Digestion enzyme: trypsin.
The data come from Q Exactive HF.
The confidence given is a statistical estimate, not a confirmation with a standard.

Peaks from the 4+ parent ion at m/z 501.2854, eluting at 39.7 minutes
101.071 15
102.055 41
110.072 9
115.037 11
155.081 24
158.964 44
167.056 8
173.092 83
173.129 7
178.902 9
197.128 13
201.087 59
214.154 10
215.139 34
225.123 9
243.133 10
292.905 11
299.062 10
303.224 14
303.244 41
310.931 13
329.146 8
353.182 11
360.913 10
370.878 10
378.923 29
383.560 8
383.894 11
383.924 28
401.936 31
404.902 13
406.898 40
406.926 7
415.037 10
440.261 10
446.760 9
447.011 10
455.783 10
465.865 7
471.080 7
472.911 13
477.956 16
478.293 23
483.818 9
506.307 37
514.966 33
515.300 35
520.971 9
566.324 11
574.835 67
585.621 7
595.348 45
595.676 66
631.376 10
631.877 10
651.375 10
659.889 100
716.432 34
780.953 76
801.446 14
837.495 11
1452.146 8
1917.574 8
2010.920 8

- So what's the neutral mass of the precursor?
  2001.112 Da, from (m/z − 1.00728) × 4.

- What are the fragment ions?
  101.07 = Imm-Q, 102.06 = Imm-E, 110.07 = Imm-H, 155.08 = int PG, 173.09 = a2, 201.09 = b2, 215.14 = int IE-CO, 225.12 = int IE-H2O, 243.13 = int IE, 329.15 = b3, 383.56 = y11^3, 383.89 = y11^3 iso1, 440.26 = y13^3, 455.78 = y9^2, 477.96 = y14^3, 478.29 = y14^3 iso1, 506.31 = y10^2, 520.97 = y15^3, 566.32 = y11-NH3^2, 574.84 = y11^2, 631.38 = y12^2, 631.88 = y12^2 iso1, 651.38 = y13-NH3^2, 659.89 = y13^2, 716.43 = y14^2, 780.95 = y15^2, 837.50 = y16^2

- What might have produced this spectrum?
  1. AEQIELGIHTARPGVVVGR	near certain, 99%

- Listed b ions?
  b2 and b3.

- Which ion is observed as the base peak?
  m/z 659.889: y13^2, the last 13 residues (GIHTARPGVVVGR), charge 2+.

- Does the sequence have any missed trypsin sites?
  None.

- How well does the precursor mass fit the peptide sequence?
  From the calculated m/z, 501.2853, an error of +0.3 ppm follows.